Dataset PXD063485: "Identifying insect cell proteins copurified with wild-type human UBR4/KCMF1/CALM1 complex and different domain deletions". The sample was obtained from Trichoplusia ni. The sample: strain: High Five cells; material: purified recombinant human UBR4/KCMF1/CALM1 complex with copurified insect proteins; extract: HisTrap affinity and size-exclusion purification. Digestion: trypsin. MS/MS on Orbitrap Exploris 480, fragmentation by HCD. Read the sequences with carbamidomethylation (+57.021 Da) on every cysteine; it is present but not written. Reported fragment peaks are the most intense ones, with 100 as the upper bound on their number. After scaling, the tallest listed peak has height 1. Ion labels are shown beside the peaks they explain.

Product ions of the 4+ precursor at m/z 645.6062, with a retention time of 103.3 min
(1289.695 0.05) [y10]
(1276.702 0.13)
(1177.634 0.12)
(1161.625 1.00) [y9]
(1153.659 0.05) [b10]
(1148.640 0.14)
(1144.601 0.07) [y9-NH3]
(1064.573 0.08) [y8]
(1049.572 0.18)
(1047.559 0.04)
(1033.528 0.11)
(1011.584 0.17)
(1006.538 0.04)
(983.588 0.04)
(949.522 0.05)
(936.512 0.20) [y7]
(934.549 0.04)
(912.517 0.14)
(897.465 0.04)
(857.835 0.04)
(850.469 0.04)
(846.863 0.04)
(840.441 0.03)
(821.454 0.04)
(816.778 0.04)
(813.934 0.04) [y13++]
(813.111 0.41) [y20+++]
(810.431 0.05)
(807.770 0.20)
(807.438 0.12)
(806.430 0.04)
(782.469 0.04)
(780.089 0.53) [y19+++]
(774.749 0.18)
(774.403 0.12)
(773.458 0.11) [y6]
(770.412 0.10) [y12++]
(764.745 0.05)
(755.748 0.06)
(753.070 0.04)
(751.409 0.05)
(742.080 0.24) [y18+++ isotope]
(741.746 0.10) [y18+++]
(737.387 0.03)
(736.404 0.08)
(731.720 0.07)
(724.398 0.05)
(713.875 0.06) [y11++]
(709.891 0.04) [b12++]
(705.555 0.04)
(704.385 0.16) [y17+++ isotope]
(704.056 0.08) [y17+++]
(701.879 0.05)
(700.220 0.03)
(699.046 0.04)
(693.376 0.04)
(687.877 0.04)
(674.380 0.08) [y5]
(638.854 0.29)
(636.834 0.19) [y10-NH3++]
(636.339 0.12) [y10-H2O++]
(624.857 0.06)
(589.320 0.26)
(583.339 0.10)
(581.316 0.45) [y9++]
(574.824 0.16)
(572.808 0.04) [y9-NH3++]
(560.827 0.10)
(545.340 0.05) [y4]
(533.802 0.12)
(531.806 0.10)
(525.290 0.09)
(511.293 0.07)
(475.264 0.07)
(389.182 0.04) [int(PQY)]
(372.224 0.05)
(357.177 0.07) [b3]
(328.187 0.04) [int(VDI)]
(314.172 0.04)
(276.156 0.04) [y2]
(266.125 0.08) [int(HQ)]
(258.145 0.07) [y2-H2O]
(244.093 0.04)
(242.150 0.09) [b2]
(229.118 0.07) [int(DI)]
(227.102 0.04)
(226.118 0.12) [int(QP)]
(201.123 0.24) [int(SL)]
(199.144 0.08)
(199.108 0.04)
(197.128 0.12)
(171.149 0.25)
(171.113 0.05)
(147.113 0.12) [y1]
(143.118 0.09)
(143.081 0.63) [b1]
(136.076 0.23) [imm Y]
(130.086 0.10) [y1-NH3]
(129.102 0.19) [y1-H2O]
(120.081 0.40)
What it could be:
* [+43.0058]-VVDIVLRDSLHQPQYVERLEK: likely